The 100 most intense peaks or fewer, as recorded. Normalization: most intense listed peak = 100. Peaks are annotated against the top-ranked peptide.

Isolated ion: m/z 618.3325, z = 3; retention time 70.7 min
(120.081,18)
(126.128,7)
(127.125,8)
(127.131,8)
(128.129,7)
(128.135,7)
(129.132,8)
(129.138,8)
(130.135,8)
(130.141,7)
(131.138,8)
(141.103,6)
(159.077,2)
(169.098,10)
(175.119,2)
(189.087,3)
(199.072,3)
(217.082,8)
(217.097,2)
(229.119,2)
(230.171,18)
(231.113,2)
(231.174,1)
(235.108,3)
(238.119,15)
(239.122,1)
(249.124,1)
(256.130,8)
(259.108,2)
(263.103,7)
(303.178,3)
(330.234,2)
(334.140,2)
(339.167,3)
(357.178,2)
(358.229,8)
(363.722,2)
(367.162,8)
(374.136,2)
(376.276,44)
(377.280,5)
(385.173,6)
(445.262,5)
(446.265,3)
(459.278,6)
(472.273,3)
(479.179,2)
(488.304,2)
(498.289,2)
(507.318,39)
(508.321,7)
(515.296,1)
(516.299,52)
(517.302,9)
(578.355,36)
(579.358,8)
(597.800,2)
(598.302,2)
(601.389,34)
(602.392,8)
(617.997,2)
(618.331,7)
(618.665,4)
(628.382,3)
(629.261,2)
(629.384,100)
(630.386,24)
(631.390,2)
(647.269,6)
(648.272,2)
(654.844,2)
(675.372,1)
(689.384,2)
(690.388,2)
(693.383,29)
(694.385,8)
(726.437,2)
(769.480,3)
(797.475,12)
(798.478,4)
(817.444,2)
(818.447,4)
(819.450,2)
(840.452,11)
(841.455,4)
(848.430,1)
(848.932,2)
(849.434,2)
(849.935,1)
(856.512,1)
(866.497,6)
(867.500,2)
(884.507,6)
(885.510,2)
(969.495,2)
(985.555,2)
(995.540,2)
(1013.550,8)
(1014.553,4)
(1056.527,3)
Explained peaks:
  120.081 immonium F
  126.128 reporter ion
  127.125 reporter ion
  127.131 reporter ion
  128.129 reporter ion
  128.135 reporter ion
  129.132 reporter ion
  129.138 reporter ion
  130.135 reporter ion
  130.141 reporter ion
  131.138 reporter ion
  141.103 internal PA-CO
  159.077 internal TG
  169.098 internal PA
  189.087 internal SE-CO
  199.072 internal SE-H2O
  217.082 internal SE
  230.171 tag ion
  231.174 tag ion+i
  235.108 internal FD-CO
  238.119 internal PAS-H2O
  239.122 internal PAS-H2O+i
  256.130 internal PAS
  263.103 internal FD
  330.234 a1
  334.140 internal FDA
  358.229 b1
  376.276 y1
  377.280 y1+i
  385.173 internal PASE
  459.278 b2
  479.179 internal SEFD
  488.304 a3
  498.289 b3-H2O
  507.318 y2
  508.321 y2+i
  516.299 b3
  517.302 b3+i
  578.355 y3
  579.358 y3+i
  601.389 a4
  602.392 a4+i
  629.384 b4
  630.386 b4+i
  631.390 b4+2i
  647.269 internal PASEFD
  648.272 internal PASEFD+i
  675.372 y4-H2O
  693.383 y4
  694.385 y4+i
  726.437 b5
  769.480 a6
  797.475 b6
  798.478 b6+i
  840.452 y5
  841.455 y5+i
  856.512 a7
  866.497 b7-H2O
  867.500 b7-H2O+i
  884.507 b7
  885.510 b7+i
  969.495 y6
  985.555 a8
  995.540 b8-H2O
  1013.550 b8
  1014.553 b8+i
  1056.527 y7
Putative IDs:
  (tmt)-QTGIPASEFDAMK(tmt), 0.99
Monoisotopic mass: 1851.9806 Da | Precursor error: -2.7 ppm | Matched intensity: 89% | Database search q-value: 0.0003

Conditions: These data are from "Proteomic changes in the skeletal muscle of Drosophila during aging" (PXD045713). The analysed material came from Drosophila melanogaster. Recorded for this sample: run type: fraction series; strain: w1118; material: thorax (skeletal muscle), male; mixed conditions: age 1 week and 8 weeks; fraction: 13. The proteins underwent trypsin digestion. For these measurements the instrument was Orbitrap Fusion and fragmentation was done by HCD.